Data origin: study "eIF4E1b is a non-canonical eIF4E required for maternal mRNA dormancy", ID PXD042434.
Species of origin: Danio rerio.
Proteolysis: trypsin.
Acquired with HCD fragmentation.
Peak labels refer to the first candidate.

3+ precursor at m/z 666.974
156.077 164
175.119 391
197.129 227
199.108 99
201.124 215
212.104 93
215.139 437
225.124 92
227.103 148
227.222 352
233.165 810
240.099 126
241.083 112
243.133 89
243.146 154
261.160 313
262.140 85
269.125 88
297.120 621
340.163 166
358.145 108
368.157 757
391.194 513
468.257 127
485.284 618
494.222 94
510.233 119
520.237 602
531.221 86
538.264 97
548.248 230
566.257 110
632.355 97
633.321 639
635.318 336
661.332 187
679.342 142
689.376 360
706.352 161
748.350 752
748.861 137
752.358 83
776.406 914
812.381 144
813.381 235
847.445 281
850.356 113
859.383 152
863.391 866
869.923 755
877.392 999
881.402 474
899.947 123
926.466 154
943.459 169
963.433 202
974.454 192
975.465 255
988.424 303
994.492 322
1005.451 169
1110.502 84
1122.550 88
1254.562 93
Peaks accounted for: y_1 +H (156.08); y_5 (538.26); y_6 +P (635.32); y_7 +A (706.35); b_2 +(pyro)-QQ (240.10); b_3 +G (297.12); b_4 +A (368.16); b_5 +Y (531.22); a_2 (212.10); a_3 (269.13); a_4 (340.16)
Proposed sequence: (pyro)-QQGAYYGQGQTQAPGLPDH
ID confidence: 90%
Theoretical neutral mass: 1997.8868 Da | Share of listed intensity explained: 15% | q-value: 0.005 | From protein: Far upstream element-binding protein 3 (fubp3, Q5RKQ3) | Location: 554-572 | Order not shown by the fragments: Q1-Q2, Y6-Q12, G15-D18